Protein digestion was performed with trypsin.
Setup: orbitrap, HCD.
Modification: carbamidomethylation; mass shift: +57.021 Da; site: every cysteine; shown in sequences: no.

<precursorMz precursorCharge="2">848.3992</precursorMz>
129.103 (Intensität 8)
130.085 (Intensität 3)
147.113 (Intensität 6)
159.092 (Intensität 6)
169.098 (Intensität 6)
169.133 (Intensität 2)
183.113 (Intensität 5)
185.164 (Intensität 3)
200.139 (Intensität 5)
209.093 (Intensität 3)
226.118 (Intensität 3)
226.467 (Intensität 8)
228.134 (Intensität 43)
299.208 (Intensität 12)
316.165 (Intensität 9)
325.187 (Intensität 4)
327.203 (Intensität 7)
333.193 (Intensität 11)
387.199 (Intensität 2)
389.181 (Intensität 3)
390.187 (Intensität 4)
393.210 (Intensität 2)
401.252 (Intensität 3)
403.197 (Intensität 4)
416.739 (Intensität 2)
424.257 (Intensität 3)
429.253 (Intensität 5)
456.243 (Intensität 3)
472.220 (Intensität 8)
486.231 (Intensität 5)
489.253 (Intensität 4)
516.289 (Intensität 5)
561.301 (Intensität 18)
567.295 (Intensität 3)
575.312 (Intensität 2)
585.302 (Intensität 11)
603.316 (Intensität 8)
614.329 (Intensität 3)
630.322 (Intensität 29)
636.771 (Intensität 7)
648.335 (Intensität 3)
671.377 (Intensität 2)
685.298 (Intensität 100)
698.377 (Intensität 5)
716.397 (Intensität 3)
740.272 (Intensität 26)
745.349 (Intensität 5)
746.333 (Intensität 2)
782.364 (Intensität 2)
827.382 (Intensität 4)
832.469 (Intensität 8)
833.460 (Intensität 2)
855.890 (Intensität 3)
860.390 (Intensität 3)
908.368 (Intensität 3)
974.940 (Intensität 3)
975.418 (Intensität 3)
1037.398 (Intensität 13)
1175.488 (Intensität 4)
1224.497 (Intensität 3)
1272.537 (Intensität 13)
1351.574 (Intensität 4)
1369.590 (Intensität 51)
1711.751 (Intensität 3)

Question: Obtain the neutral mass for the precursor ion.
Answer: Mass (neutral) 1694.784 Da, computed as (m/z − 1.00728) × 2.

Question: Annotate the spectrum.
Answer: y1-H2O (129.10), y1-NH3 (130.09), y1 (147.11), W immonium (159.09), int. PA (169.10), a3 (200.14), b3 (228.13), a4 (299.21), y2-NH3 (316.17), b4 (327.20), y2 (333.19), b5 (424.26), y5 (630.32), y11(2+) (636.77), y12(2+) (685.30), y6 (745.35), y10 (1175.49), y11 (1272.54), y12-H2O (1351.57), y12 (1369.59)

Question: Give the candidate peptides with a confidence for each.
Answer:
#1 AGVVPPAEDDDPAEWK (99%)

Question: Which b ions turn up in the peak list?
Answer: b3, b4 and b5.